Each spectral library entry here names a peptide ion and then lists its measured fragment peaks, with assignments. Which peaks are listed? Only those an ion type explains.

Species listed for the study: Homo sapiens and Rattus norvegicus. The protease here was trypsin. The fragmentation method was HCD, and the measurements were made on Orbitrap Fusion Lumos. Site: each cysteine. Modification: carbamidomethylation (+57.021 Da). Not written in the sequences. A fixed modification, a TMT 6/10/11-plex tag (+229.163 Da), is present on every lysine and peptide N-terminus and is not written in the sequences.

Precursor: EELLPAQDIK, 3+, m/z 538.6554
[101.0716]=7 = imm(Q) | [141.1032]=19 = int PA-CO | [169.0983]=18 = int PA | [230.1718]=47 = cleaved tag | [244.0947]=6 = int QD | [297.1578]=11 = int PAQ |
[315.1322]=3 = int AQD | [331.2204]=5 = a1+ | [357.7237]=7 = y4-H2O++ | [359.2151]=12 = b1+ | [376.2783]=69 = y1+ | [412.1856]=12 = int PAQD |
[460.2637]=12 = a2+ | [488.2590]=85 = b2+ | [489.3635]=45 = y2+ | [573.3486]=25 = a3+ | [601.3441]=100 = b3+ | [604.3913]=39 = y3+ |
[686.4337]=14 = a4+ | [714.4289]=72 = b4+ | [732.4506]=14 = y4+ | [786.4597]=2 = y5-NH3+ | [803.4886]=13 = y5+ | [811.4817]=3 = b5+ |
[882.5202]=5 = b6+ | [900.5412]=4 = y6+
Probability correct: 0.99

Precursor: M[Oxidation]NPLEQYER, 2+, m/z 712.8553
[112.0877]=6 = imm(R-NH3) | [136.0765]=12 = imm(Y) | [158.0935]=15 = y1-NH3+ | [175.1202]=72 = y1+ | [230.1718]=100 = cleaved tag | [427.2536]=22 = b2-CH4SO+ |
[491.2516]=6 = b2+ | [595.2876]=12 = y4+ | [637.3918]=15 = b4-CH4SO+ | [680.8611]=42 = parent-CH4SO++ | [766.4353]=18 = b5-CH4SO+ | [894.4944]=14 = b6-CH4SO+ |
[934.4684]=20 = y7+ | [1031.4900]=6 = y8-NH3+ | [1048.5132]=12 = y8+
Probability correct: 0.98

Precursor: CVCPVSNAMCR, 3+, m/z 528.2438
[133.0439]=41 = imm(C(cam)) | [175.1202]=22 = y1+ | [230.1718]=100 = cleaved tag | [273.1211]=18 = int SNA | [318.1252]=24 = y2-NH3+ | [335.1520]=10 = y2+ |
[362.2080]=10 = a1+ | [390.2035]=64 = b1+ | [449.1671]=8 = y3-NH3+ | [461.2773]=20 = a2+ | [466.1933]=16 = y3+ | [489.2727]=69 = b2+ |
[537.2303]=17 = y4+ | [621.3102]=28 = a3+ | [649.3044]=87 = b3+ | [651.2742]=22 = y5+ | [721.2803]=9 = y6-NH3+ | [738.3069]=89 = y6+ |
[837.3763]=9 = y7+ | [934.4292]=16 = y8+
Probability correct: 0.99